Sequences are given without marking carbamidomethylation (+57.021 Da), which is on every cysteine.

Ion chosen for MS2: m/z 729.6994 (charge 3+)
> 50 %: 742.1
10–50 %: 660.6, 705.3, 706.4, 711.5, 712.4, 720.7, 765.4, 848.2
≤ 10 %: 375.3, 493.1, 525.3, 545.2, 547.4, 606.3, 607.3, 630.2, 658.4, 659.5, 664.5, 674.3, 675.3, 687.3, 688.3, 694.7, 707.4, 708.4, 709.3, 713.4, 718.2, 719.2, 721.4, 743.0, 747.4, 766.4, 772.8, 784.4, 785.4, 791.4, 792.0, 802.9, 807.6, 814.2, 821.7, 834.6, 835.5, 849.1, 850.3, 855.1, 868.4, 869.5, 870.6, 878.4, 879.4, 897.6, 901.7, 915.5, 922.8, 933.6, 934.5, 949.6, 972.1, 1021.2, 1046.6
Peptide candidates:
* DYDVLVYPICALGFLDWK, 0.99
Mods: only the fixed ones | Elemental formula: C105H151N21O28S | Monoisotopic mass: 2186.0758 Da | Precursor mass error: +0.3 ppm | Intensity explained: 49% | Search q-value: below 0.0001 | Source protein: Natterin-4 (CGI_10014616, K1P329) | Location: 64-81 | Neutral mass: 2186.076 Da | Order not shown by the fragments: D1-V4, P8-C10, F14-K18
Assignments: 708.4 (y5+) | 765.4 (y6+) | 878.4 (y7+) | 949.6 (y8+) | 660.6 (y11++) | 742.1 (y12++) | 848.2 (y14++) | 493.1 (b4+) | 606.3 (b5+) | 705.3 (b6+) | 868.4 (b7+) | 706.4 (b6+ isotope) | 766.4 (y6+ isotope) | 869.5 (b7+ isotope)

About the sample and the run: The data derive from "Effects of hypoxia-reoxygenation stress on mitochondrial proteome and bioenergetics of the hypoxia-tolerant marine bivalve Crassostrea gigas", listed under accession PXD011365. Organism(s): Magallana gigas. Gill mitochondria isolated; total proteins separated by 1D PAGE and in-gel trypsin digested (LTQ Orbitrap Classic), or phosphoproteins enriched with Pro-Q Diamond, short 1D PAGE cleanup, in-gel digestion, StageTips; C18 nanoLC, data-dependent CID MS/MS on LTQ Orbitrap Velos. Sample conditions: material: gill mitochondria; extract: phosphoprotein-enriched mitochondrial proteins. Digestion of the proteins employed trypsin. The fragment scans are low resolution (about ±0.5 m/z).